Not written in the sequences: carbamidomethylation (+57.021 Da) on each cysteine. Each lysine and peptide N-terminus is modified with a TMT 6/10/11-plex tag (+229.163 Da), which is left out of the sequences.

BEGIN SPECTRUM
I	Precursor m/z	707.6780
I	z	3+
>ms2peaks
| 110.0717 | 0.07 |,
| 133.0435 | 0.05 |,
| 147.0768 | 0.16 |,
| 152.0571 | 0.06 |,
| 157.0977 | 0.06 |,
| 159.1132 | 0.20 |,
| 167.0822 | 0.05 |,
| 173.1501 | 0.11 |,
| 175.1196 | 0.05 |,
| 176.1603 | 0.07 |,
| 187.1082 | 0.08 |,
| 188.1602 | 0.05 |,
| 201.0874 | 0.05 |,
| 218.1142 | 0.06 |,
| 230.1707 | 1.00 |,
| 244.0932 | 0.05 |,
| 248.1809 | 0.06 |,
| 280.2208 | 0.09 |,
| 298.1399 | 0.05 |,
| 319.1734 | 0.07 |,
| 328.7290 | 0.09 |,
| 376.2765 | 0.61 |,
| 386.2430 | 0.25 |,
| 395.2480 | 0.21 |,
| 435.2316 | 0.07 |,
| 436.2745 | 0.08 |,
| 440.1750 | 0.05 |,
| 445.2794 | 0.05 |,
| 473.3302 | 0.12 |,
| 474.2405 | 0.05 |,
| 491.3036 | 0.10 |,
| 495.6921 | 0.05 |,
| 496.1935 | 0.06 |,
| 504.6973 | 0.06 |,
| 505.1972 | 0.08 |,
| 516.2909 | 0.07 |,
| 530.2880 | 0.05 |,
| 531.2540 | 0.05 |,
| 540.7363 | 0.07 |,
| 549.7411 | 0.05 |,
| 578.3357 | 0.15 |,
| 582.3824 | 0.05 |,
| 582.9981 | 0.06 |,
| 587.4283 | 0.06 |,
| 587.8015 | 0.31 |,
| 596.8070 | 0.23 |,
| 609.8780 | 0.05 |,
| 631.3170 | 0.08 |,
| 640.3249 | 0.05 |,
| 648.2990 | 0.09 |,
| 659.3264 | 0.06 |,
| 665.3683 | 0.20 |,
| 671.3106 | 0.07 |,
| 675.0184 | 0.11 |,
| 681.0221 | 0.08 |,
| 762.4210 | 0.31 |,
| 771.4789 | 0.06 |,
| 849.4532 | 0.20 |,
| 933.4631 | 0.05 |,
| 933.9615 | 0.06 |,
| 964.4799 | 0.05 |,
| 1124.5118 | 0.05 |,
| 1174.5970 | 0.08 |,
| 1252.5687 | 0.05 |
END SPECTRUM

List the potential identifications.
KS(ph)DGACDSPSSDK
Match confidence: secure, 99%

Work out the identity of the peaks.
376.2765: y1; 491.3036: y2; 578.3357: y3; 665.3683: y4; 762.4210: y5; 849.4532: y6; 964.4799: y7; 1124.5118: y8; 1252.5687: y10; 587.4283: b1; 435.2316: b3^2+; 328.7290: b2-H3PO4^2+; 771.4789: b3-H3PO4; 386.2430: b3-H3PO4^2+; 530.2880: b6-H3PO4^2+; 1174.5970: b7-H3PO4; 587.8015: b7-H3PO4^2+; 631.3170: b8-H3PO4^2+; 675.0184: prec-H3PO4^3+; 244.0932: int(DGA); 133.0435: immonium C(cam); 230.1707: intact tag

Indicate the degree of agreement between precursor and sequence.
That is an error of +2.6 ppm, since the calculated m/z is 707.6761.

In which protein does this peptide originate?
Tyrosine-protein kinase BAZ1B (Baz1b, Q9Z277), residues 151 to 163.